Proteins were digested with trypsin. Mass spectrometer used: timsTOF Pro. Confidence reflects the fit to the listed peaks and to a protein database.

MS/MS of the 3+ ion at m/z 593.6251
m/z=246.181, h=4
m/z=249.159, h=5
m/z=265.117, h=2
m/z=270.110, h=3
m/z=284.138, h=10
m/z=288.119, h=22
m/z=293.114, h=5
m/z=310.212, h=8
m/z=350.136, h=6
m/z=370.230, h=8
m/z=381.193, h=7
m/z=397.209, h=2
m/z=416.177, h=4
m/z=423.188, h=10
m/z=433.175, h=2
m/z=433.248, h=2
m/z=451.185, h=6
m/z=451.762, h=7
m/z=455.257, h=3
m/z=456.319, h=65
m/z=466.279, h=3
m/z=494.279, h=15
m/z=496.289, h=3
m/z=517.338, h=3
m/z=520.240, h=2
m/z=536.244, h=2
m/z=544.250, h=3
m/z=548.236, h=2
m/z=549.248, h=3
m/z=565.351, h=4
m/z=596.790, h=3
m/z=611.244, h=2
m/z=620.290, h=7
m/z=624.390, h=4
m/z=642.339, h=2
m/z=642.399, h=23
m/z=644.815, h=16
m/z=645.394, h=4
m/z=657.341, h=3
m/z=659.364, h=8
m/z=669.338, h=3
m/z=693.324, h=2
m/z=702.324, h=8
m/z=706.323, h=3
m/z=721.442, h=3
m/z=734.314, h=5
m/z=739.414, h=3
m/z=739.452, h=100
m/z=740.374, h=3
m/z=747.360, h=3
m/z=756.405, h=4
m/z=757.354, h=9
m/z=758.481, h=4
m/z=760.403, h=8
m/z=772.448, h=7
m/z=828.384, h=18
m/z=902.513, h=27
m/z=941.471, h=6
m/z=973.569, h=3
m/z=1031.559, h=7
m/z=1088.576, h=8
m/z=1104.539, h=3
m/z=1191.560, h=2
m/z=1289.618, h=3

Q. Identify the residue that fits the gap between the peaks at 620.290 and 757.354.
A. Measured gap 137.064 versus residue mass 137.059: a match to histidine (H).

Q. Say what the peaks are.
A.
y5: 549.248
y6: 620.290
y7: 757.354
y8: 828.384
y9: 941.471
y10: 1104.539
y11: 1191.560
y12++: 644.815
y13++: 702.324
y10-NH3++: 544.250
y13-H2O++: 693.324
b12-H2O++: 657.341
a2: 249.159

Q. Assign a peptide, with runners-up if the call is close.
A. LYVDPSYIAHATDDAK
Match probability: 99%

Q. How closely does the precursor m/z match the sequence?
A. That is an error of +0.7 ppm, since the calculated m/z is 593.6247.

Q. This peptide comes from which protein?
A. Proline iminopeptidase (BJG266_LOCUS29771, A0A815W823, Adineta steineri), residues 220 to 235 (not unique: other genes encoding it, 9).

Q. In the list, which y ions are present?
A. y5, y6, y7, y8, y9, y10, y11, y12 and y13.